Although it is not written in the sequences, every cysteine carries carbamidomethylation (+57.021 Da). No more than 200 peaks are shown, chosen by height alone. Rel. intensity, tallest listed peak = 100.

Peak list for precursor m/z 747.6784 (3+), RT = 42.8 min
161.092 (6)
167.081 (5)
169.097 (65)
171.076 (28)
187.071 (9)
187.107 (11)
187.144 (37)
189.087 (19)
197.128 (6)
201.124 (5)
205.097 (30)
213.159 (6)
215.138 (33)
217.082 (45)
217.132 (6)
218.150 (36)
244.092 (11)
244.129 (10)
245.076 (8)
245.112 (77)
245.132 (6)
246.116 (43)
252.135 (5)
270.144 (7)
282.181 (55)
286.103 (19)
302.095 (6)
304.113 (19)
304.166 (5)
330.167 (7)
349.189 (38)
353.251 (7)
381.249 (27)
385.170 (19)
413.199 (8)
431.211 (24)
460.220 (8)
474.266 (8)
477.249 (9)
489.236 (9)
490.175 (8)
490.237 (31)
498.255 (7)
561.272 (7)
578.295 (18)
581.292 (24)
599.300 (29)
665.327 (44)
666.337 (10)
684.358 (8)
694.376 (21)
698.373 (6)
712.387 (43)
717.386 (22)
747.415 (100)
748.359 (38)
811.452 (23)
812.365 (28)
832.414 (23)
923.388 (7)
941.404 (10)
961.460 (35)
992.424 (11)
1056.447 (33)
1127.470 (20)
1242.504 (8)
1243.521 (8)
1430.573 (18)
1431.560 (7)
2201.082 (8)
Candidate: LTDTPAIVSTDADEM[Oxidation]STQMAK
Confidence in the match: confident, 99%
Formula: C91H153N23O38S2; Theoretical neutral mass: 2240.0188 Da; Explained intensity: 60%; Cleavages seen: 15 of 20; Protein match: Chaperone protein HtpG (htpG, P0A6Z5); Residues: 532-552; Species: Escherichia coli; Neutral mass: 2240.013 Da; Order taken from the database: L1-T2, P5-A6, S9-T10, A12-D13, A20-K21
Marked peaks: [(161.092, "int(ST-CO)"), (169.097, "int(PA)"), (171.076, "int(ST-H2O)"), (187.071, "int(DA)"), (187.107, "int(VS)"), (187.144, "a2"), (189.087, "int(ST)"), (197.128, "b2-H2O"), (201.124, "y2-NH3"), (213.159, "int(IV)"), (215.138, "b2"), (217.082, "int(TD)"), (218.150, "y2"), (245.076, "int(DE)"), (252.135, "int(TPA-H2O)"), (270.144, "int(TPA)"), (282.181, "int(PAI)"), (286.103, "int(STD-H2O)"), (304.113, "int(STD)"), (330.167, "b3"), (349.189, "y3"), (381.249, "int(PAIV)"), (385.170, "int(DTPA)"), (413.199, "b4-H2O"), (431.211, "b4"), (460.220, "y4-NH3"), (477.249, "y4"), (561.272, "y5-NH3"), (578.295, "y5"), (581.292, "b6-H2O"), (599.300, "b6"), (665.327, "y6"), (694.376, "b7-H2O"), (712.387, "b7"), (811.452, "b8"), (812.365, "y7"), (923.388, "y8-H2O"), (941.404, "y8"), (1127.470, "y10"), (1242.504, "y11"), (1430.573, "y13")]

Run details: This one is from Escherichia coli. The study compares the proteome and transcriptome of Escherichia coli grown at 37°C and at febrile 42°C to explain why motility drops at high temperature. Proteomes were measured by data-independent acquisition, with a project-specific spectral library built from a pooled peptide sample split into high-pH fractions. Sample details: run type: fraction series; material: cells; pool: peptides of all growth temperatures (37°C and 42°C); extract: high pH reversed-phase peptide fraction. enzyme=trypsin. Measurements were performed with Q Exactive as the instrument.